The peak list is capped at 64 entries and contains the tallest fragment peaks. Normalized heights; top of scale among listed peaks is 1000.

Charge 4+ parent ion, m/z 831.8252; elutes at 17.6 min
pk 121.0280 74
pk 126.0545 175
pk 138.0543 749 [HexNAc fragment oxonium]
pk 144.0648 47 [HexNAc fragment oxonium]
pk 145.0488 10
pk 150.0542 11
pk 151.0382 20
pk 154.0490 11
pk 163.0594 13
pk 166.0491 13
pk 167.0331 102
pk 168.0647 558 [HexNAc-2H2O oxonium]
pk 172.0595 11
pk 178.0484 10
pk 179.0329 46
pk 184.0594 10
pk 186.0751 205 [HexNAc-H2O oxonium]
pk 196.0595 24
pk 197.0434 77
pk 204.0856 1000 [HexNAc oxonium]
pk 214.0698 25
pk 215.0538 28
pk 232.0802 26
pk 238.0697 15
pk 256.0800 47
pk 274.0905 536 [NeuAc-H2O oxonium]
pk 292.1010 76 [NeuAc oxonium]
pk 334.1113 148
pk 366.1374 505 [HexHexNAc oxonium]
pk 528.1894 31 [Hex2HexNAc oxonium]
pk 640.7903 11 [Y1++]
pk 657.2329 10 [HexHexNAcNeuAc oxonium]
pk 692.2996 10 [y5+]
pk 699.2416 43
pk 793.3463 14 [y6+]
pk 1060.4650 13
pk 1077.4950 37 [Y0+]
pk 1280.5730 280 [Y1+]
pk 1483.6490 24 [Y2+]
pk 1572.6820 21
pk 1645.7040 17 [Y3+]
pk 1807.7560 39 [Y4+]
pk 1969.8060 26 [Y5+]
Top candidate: AN(+2245.80)VTEEQMR picked at isotope +1, probability 90%
Mods: an N-glycan of composition HexNAc5Hex4NeuAc2 on N2 | Elemental formula: C128H211N21O78S | Calculated mass: 3322.2911 Da | Backbone bonds with an ion: 2 of 8 | Protein match: Lipocalin/cytosolic fatty-acid binding domain-containing protein (LOC100050100, A0A9L0RPN5) | Taxon: Equus caballus | Stretches of unproven order: A1-V3, E5-R9

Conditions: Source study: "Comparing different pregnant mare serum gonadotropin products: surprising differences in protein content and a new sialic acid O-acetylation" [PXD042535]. The sample comes from Equus caballus. 50 µg of each product digested by modified FASP (3K MWCO filter, DTT reduction, iodoacetamide alkylation) with trypsin or GluC for 16 h, C18 ZipTip desalting; LC-MS/MS on Q Exactive. Conditions of this sample: material: pregnant mare serum gonadotropin product; product: company B. Enzyme: trypsin. MS/MS acquired on Q Exactive.